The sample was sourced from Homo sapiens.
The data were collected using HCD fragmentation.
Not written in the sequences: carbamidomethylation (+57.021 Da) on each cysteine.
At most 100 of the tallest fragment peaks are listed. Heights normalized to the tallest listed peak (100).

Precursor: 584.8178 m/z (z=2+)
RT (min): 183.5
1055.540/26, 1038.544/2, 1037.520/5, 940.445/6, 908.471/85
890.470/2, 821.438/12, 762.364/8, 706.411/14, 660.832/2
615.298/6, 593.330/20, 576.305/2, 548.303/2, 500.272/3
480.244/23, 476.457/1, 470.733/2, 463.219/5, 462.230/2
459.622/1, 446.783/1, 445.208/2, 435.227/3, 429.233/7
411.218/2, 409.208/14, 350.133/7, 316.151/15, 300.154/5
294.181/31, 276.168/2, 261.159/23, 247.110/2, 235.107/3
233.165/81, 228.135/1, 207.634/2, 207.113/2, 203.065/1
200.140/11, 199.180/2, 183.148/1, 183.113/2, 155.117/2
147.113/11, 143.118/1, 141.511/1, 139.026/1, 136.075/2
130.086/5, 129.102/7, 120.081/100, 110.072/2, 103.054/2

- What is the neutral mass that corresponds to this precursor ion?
  In daltons, 1167.621, from (m/z − 1.00728) × 2.

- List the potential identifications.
  IFSDILADFK
Assignment confidence: near certain

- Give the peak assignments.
  147.113: y1 +K
294.181: y2 +F
409.208: y3 +D
480.244: y4 +A
593.330: y5 +L
706.411: y6 +I
821.438: y7 +D
908.471: y8 +S
1055.540: y9 +F
261.159: b2 +IF
463.219: b4 +SD
576.305: b5 +I
129.102: y1-18
130.086: y1-17
276.168: y2-18
462.230: y4-18
1037.520: y9-18
445.208: b4-18
233.165: a2
548.303: a5
203.065: internal SD
207.113: internal FS-28
235.107: internal FS
300.154: internal LAD
316.151: internal SDI
350.133: internal FSD
429.233: internal SDIL
120.081: immonium F